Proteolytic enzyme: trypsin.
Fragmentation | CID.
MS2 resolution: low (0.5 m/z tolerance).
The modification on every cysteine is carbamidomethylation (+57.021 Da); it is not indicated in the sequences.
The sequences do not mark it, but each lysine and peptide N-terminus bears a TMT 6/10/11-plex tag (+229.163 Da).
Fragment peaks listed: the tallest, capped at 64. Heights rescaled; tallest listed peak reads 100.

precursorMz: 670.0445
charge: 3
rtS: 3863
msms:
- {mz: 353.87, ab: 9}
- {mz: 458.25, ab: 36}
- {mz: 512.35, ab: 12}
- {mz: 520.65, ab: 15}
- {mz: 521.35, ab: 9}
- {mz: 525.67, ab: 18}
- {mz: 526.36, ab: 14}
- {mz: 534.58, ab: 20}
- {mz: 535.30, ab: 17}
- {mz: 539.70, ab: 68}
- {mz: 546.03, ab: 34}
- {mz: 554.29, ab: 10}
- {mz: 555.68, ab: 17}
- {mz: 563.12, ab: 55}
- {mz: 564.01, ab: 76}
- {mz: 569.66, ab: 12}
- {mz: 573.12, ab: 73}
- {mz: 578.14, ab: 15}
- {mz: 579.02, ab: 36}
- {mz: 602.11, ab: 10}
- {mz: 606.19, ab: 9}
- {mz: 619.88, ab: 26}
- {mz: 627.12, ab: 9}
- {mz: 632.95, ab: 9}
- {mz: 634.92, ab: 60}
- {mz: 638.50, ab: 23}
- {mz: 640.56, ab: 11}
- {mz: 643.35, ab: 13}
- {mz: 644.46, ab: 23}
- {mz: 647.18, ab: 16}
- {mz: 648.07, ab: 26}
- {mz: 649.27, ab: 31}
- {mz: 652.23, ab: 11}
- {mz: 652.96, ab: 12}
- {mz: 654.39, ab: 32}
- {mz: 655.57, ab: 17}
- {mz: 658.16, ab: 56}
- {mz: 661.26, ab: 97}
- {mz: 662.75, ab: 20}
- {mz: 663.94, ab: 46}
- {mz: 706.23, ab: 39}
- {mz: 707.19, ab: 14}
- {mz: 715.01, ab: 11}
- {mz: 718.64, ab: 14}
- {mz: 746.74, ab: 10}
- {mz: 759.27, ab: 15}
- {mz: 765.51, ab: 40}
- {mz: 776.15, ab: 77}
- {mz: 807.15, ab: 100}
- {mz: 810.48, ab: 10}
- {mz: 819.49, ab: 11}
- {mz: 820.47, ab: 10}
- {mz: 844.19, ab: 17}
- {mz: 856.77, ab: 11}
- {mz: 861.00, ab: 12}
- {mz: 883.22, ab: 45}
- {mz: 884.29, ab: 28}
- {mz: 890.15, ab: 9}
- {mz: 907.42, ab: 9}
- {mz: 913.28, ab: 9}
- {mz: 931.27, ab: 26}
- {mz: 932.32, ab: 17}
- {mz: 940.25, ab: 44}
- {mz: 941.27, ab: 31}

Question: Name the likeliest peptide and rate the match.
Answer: LLGPSFSHGPAAADGIIR
P(correct): 99%

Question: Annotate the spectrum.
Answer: 458.25 (y4); 573.12 (y5); 715.01 (y7); 883.22 (y9); 940.25 (y10); 539.70 (y11^2+); 844.19 (b6); 931.27 (b7); 534.58 (b8^2+); 563.12 (b9^2+); 776.15 (b14^2+); 861.00 (b16^2+); 627.12 (y6-NH3); 913.28 (b7-H2O); 647.18 (b11^2+ or y13-H2O^2+); 663.94 (prec-H2O^3+); 884.29 (y9 13C); 932.32 (b7 13C); 941.27 (y10 13C)

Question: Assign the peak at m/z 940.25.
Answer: Identity of m/z 940.25: y10 - the last 10 residues (GPAAADGIIR), charge 1+.